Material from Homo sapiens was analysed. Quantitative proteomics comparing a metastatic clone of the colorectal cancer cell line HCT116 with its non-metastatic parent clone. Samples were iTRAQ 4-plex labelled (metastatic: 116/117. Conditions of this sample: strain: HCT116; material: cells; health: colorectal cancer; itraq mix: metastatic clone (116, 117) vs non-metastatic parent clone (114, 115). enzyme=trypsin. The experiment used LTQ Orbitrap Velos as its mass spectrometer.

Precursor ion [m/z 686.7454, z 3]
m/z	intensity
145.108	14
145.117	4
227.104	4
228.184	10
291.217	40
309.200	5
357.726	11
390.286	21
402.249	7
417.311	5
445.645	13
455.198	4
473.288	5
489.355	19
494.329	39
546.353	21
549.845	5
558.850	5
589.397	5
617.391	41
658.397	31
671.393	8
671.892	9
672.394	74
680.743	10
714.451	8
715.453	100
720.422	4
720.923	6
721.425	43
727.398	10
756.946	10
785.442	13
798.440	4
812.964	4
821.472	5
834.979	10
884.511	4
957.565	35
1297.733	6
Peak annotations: y1 +K[+144.1021] at 291.22; y2 +V at 390.29; y3 +V at 489.36; y5 +PE at 715.45; y6²⁺ +K[+144.1021] at 494.33; y7²⁺ +E at 558.85; y10²⁺ +PPM at 721.43; y11²⁺ +A at 756.95; y12²⁺ +E at 821.47; b1 +[+144.1021]-K[+144.1021] at 417.31; b2 +E at 546.35; b3 +A at 617.39; b3²⁺ at 309.20; b4 +P at 714.45; b4²⁺ at 357.73; b8²⁺ at 672.39; b9²⁺ +P at 720.92; b10²⁺ +E at 785.44; b11²⁺ +V at 834.98; b12²⁺ +V at 884.51; y7-H2O²⁺ at 549.85; a3 at 589.40; precursor-H2O³⁺ at 680.74; PE internal at 227.10; EK[+144.1021] internal at 402.25; PPME internal at 455.20; PPMEK[+144.1021] internal at 727.40; whole tag at 145.11
Putative peptide: [+144.1021]-K[+144.1021]EAPPMEK[+144.1021]PEVVK[+144.1021]
Conf.: almost certain, 99%
Other candidates: nothing close
Formula: C82[13C]12H160N20[15N]4O24S
Precursor mass error: +4.9 ppm
Cleavages seen: 11 of 12
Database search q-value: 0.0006
From protein: Small ribosomal subunit protein uS19 (RPS15, P62841)
Protein positions: 65-77
Taxon: Homo sapiens
Order not fixed by the main ion series: P5-M6